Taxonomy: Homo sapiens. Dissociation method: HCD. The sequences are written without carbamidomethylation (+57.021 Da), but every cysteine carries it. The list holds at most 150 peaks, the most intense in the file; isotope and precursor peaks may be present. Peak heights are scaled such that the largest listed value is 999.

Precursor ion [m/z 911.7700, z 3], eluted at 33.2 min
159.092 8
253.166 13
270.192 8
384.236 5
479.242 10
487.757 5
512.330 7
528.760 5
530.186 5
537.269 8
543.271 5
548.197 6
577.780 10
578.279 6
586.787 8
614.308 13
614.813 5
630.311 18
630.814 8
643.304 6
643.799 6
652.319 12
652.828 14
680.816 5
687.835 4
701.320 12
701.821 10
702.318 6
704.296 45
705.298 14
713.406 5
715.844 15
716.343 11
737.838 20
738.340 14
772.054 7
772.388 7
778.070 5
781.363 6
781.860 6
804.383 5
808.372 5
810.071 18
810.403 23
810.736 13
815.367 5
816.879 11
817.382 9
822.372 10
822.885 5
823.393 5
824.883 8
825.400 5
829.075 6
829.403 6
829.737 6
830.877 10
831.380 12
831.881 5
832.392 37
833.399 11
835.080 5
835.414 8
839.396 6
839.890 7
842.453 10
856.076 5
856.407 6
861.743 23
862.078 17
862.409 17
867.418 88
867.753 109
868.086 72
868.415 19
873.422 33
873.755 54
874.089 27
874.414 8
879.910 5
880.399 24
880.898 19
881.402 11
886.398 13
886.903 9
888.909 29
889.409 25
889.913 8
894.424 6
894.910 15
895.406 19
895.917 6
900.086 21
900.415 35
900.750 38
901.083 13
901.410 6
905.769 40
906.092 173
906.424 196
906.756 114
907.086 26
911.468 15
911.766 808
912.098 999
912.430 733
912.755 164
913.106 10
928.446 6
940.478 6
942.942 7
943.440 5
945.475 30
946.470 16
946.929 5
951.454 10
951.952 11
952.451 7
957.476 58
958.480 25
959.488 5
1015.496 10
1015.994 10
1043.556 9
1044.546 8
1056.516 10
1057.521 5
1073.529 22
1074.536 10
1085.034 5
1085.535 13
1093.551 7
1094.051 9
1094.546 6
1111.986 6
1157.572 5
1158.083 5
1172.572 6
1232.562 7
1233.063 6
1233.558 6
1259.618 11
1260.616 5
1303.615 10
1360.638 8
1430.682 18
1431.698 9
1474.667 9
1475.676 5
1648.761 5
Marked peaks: y5 = 548.197 | y6 +R = 704.296 | y7 +K = 832.392 | y8 +I = 945.475 | y9 +Q = 1073.529 | y9++ = 537.269 | y10 +W = 1259.618 | y10++ = 630.311 | y12 +GN = 1430.682 | y12++ = 715.844 | y13++ +M = 781.363 | y14 +S = 1648.761 | y14++ = 824.883 | y15++ +Q = 888.909 | y21++ = 1232.562 | b2 +LR = 270.192 | b3 +N = 384.236 | b4 +K = 512.330 | b6 +SN = 713.406 | b7 +E = 842.453 | b8 +D = 957.476 | b8++ = 479.242 | b9 +Q = 1085.535 | b9++ = 543.271 | b10 +S = 1172.572 | b10++ = 586.787 | b11 +M = 1303.615 | b12 +G = 1360.638 | b12++ = 680.816 | b13 +N = 1474.667 | b13++ = 737.838 | b14++ +W = 830.877 | b15++ +Q = 894.910 | b16++ +I = 951.454 | b17++ +K = 1015.496 | b18++ +R = 1093.551 | b19++ +Q = 1157.572 | y5-H2O = 530.186 | y7-NH3 = 815.367 | y8-NH3 = 928.446 | y9-NH3 = 1056.516 | y9-NH3++ = 528.760 | y15-H2O++ = 879.910 | y15-NH3++ = 880.399 | b2-NH3 = 253.166 | b10-H2O++ = 577.780 | b11-H2O++ = 643.304 | b14-NH3++ = 822.372 | b15-NH3++ = 886.398 | b16-NH3++ = 942.942 | b18-NH3++ = 1085.034 | p-H2O+++ = 905.769 | p-NH3+++ = 906.092 | p+++ = 911.766 | imm(W) = 159.092 | b10-H2O++ isotope = 578.279 | y10++ isotope = 630.814 | y6 isotope = 705.298 | y12++ isotope = 716.343 | b13++ isotope = 738.340 | y13++ isotope = 781.860 | b14++ isotope = 831.380 | b14++ 2nd isotope = 831.881 | y7 isotope = 833.399 | y15-NH3++ isotope = 880.898 | y15-NH3++ 2nd isotope = 881.402 | b15-NH3++ isotope = 886.903 | y15++ isotope = 889.409 | y15++ 2nd isotope = 889.913 | b15++ isotope = 895.406 | p-NH3+++ isotope = 906.424 | p-NH3+++ 2nd isotope = 906.756 | p-NH3+++ 3rd isotope = 907.086 | p+++ isotope = 912.098 | p+++ 2nd isotope = 912.430 | b16-NH3++ isotope = 943.440 | y8 isotope = 946.470 | b16++ isotope = 951.952 | b16++ 2nd isotope = 952.451 | b8 isotope = 958.480 | b8 2nd isotope = 959.488 | b17++ isotope = 1015.994 | y9-NH3 isotope = 1057.521 | y9 isotope = 1074.536 | b18++ isotope = 1094.051 | b18++ 2nd isotope = 1094.546 | b19++ isotope = 1158.083 | y21++ isotope = 1233.063 | y21++ 2nd isotope = 1233.558 | y10 isotope = 1260.616 | y12 isotope = 1431.698 | b13 isotope = 1475.676
Best hit: LRNKSNEDQSMGNWQIKRQNGDD
Confidence: confident
Molecular formula: C110H177N39O41S; Monoisotopic mass: 2732.2685 Da; Error: +7.2 ppm; Bonds covered: 17 of 22; Protein's organism: Homo sapiens; Observed mass: 2732.288 Da; Order not fixed by the main ion series: L1-R2, S5-N6, N20-D23